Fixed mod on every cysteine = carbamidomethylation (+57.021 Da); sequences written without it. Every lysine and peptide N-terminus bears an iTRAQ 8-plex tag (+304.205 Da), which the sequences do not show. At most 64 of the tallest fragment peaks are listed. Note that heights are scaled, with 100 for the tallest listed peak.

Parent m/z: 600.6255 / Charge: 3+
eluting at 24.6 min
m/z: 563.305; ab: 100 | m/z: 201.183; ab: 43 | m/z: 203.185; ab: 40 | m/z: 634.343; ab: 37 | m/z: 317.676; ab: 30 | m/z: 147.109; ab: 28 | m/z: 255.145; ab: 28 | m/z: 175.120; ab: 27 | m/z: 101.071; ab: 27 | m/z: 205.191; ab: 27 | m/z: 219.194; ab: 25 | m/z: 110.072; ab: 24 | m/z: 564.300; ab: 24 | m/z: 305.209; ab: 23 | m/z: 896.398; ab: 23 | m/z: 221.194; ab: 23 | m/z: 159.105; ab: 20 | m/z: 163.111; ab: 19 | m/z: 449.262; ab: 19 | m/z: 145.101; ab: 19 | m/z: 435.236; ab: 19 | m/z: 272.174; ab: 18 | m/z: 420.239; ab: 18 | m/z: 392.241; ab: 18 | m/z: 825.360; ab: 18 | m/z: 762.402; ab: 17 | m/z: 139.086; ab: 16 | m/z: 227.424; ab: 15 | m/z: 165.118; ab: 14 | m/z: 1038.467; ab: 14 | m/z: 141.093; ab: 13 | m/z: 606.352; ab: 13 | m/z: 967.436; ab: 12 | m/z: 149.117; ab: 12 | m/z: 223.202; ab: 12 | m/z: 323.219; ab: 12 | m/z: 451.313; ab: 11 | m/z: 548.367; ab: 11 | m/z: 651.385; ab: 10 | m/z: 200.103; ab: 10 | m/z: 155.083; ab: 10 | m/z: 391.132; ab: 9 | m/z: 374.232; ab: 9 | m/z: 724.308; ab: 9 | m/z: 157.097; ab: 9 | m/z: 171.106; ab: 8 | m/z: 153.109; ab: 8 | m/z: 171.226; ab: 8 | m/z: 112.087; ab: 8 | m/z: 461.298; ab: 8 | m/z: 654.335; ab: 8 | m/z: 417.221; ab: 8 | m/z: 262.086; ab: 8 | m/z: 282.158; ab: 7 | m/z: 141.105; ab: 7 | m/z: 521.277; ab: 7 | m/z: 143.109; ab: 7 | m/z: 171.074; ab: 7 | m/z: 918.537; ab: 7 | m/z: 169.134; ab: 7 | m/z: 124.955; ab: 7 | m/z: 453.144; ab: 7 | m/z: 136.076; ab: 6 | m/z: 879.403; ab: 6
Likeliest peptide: SGNAQAAATCEYPR - 0.99
PTMs: only the fixed ones | Theoretical neutral mass: 1798.8575 Da | Backbone bonds with an ion: 12 of 13 | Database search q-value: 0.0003 | Neutral mass: 1798.855 Da
Annotated peaks: 101.071 (imm Q), 112.087 (imm R-NH3), 136.076 (imm Y), 175.120 (y1), 255.145 (y2-NH3), 272.174 (y2), 392.241 (b1), 417.221 (y3-H2O), 435.236 (y3), 449.262 (b2), 453.144 (int(CEY)), 563.305 (b3), 606.352 (a4), 634.343 (b4), 724.308 (y5), 762.402 (b5), 825.360 (y6), 896.398 (y7), 967.436 (y8), 1038.467 (y9)

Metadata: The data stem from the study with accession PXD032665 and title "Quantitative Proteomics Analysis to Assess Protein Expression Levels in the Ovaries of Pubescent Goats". The sample comes from Capra hircus. Sample conditions: strain: Anhui white goat; material: ovary; itraq mix: prepubertal and pubertal ovaries. The digesting enzyme was trypsin. The instrument used was Q Exactive HF.